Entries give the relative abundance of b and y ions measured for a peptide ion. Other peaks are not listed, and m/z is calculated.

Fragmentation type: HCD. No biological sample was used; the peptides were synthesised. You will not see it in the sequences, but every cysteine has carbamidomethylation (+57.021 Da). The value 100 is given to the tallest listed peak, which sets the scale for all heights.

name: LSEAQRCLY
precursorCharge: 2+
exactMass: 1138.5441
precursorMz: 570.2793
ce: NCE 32
data:
  - [182.081, 54, "y1+"]
  - [201.123, 30, "b2+"]
  - [295.165, 20, "y2+"]
  - [330.166, 6, "b3+"]
  - [401.203, 5, "b4+"]
  - [405.700, 5, "y6++"]
  - [611.297, 29, "y4+"]
  - [685.363, 9, "b6+"]
  - [739.356, 34, "y5+"]
  - [810.393, 81, "y6+"]
  - [845.393, 29, "b7+"]
  - [939.435, 83, "y7+"]
  - [958.477, 15, "b8+"]
  - [1026.467, 100, "y8+"]

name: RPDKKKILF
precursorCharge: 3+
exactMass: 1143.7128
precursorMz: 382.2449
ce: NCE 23
data:
  - [166.086, 21, "y1+"]
  - [369.188, 66, "b3+"]
  - [388.773, 100, "y6++"]
  - [433.782, 10, "b7++"]
  - [490.324, 45, "b8++"]
  - [648.444, 3, "y5+"]

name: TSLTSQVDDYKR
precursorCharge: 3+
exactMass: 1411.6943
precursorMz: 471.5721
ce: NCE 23
data:
  - [175.119, 2, "y1+"]
  - [189.087, 27, "b2+"]
  - [233.642, 2, "y3++"]
  - [291.156, 1, "y4++"]
  - [302.171, 3, "b3+"]
  - [348.669, 1, "y5++"]
  - [398.203, 1, "y6++"]
  - [403.219, 3, "b4+"]
  - [462.233, 4, "y7++"]
  - [505.749, 27, "y8++"]
  - [556.273, 76, "y9++"]
  - [581.304, 2, "y4+"]
  - [612.815, 100, "y10++"]
  - [656.331, 34, "y11++"]
  - [696.331, 7, "y5+"]
  - [795.400, 5, "y6+"]
  - [923.458, 2, "y7+"]
  - [1010.490, 3, "y8+"]

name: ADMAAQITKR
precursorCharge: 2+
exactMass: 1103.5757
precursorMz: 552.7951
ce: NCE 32
data:
  - [175.119, 58, "y1+"]
  - [187.071, 21, "b2+"]
  - [303.214, 7, "y2+"]
  - [318.112, 49, "b3+"]
  - [323.206, 5, "y5++"]
  - [358.724, 17, "y6++"]
  - [389.149, 23, "b4+"]
  - [394.243, 27, "y7++"]
  - [404.262, 26, "y3+"]
  - [459.763, 83, "y8++"]
  - [460.186, 11, "b5+"]
  - [517.277, 31, "y9++"]
  - [517.346, 31, "y4+"]
  - [588.245, 5, "b6+"]
  - [645.404, 59, "y5+"]
  - [701.329, 3, "b7+"]
  - [716.441, 100, "y6+"]
  - [787.478, 66, "y7+"]
  - [802.376, 6, "b8+"]
  - [918.519, 21, "y8+"]

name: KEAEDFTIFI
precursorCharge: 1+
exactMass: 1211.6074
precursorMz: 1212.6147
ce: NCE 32
data:
  - [258.145, 20, "b2+"]
  - [279.170, 16, "y2+"]
  - [329.182, 17, "b3+"]
  - [458.225, 27, "b4+"]
  - [573.251, 61, "b5+"]
  - [720.320, 47, "b6+"]
  - [821.368, 84, "b7+"]
  - [934.452, 100, "b8+"]
  - [1081.520, 41, "b9+"]

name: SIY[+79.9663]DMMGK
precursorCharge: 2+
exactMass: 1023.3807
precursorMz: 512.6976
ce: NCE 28
data:
  - [147.113, 15, "y1+"]
  - [201.123, 17, "b2+"]
  - [204.134, 13, "y2+"]
  - [335.175, 9, "y3+"]
  - [444.153, 2, "b3+"]
  - [466.215, 11, "y4+"]
  - [469.182, 17, "y7++"]
  - [559.180, 5, "b4+"]
  - [581.242, 11, "y5+"]
  - [824.272, 100, "y6+"]
  - [937.356, 3, "y7+"]

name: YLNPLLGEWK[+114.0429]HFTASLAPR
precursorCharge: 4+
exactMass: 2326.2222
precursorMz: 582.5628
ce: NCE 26
data:
  - [272.172, 5, "y2+"]
  - [277.155, 29, "b2+"]
  - [343.209, 8, "y3+"]
  - [391.198, 16, "b3+"]
  - [456.293, 5, "y4+"]
  - [476.590, 2, "y11+++"]
  - [488.250, 6, "b4+"]
  - [489.258, 1, "b11+++"]
  - [500.272, 4, "y9++"]
  - [519.604, 1, "y12+++"]
  - [538.281, 1, "b12+++"]
  - [538.611, 6, "y13+++"]
  - [543.325, 12, "y5+"]
  - [571.963, 1, "b13+++"]
  - [576.306, 4, "y14+++"]
  - [601.334, 10, "b5+"]
  - [614.000, 2, "y15+++"]
  - [614.362, 13, "y6+"]
  - [621.341, 5, "y10++"]
  - [646.351, 72, "y16+++"]
  - [662.348, 3, "b16+++"]
  - [684.366, 100, "y17+++"]
  - [714.381, 13, "y11++"]
  - [715.410, 11, "y7+"]
  - [722.060, 9, "y18+++"]
  - [733.383, 2, "b11++"]
  - [771.440, 1, "b7+"]
  - [778.902, 7, "y12++"]
  - [807.413, 55, "y13++"]
  - [862.478, 4, "y8+"]
  - [863.955, 30, "y14++"]
  - [900.483, 2, "b8+"]
  - [920.497, 6, "y15++"]
  - [969.023, 7, "y16++"]
  - [999.537, 2, "y9+"]

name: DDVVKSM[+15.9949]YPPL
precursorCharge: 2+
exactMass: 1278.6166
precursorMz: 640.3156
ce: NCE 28
data:
  - [229.155, 47, "y2+"]
  - [231.061, 12, "b2+"]
  - [326.207, 100, "y3+"]
  - [330.130, 25, "b3+"]
  - [396.184, 2, "b7++"]
  - [429.198, 7, "b4+"]
  - [477.715, 3, "b8++"]
  - [489.271, 3, "y4+"]
  - [526.242, 22, "b9++"]
  - [557.293, 1, "b5+"]
  - [574.768, 2, "b10++"]
  - [644.325, 2, "b6+"]
  - [723.338, 2, "y6+"]
  - [791.360, 10, "b7+"]
  - [851.433, 11, "y7+"]
  - [950.502, 10, "y8+"]
  - [954.424, 25, "b8+"]
  - [1051.476, 3, "b9+"]